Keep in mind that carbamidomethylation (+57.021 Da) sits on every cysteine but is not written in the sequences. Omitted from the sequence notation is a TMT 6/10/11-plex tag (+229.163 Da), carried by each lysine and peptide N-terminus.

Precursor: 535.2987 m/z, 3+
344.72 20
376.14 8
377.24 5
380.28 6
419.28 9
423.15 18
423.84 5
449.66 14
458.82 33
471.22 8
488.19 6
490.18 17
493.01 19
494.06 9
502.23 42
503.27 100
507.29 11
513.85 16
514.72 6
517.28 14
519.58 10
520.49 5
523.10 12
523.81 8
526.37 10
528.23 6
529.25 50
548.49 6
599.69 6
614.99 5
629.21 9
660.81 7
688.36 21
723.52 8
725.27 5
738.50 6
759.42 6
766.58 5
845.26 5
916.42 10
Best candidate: YVHTDAPTNK
How sure: very strong, 99%
Mods: only the fixed ones; Chemical formula: C66[13C]8H116N16[15N]2O21; Precursor error: -1.8 ppm; Explained intensity: 41%
Peak annotations: {"344.72": "y4(2+)", "376.14": "y1", "380.28": "y5(2+)", "423.15": "b5(2+)", "449.66": "b6-18(2+)", "458.82": "b6(2+)", "488.19": "y7(2+)", "490.18": "y2", "507.29": "b7(2+)", "529.25": "precursor-18(3+)", "629.21": "b3", "688.36": "y4", "759.42": "y5", "845.26": "b5", "916.42": "b6"}

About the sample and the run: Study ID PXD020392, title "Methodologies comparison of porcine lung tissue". Sample origin: Sus scrofa domesticus. Experimental condition: material: lung tissue; tmt mix: control and hydrogen sulfide inhalation lung samples; fraction: fraction 4. The digesting enzyme was trypsin. Instrument and fragmentation method: Orbitrap Fusion Lumos, CID. Fragment tolerance: 0.5 m/z.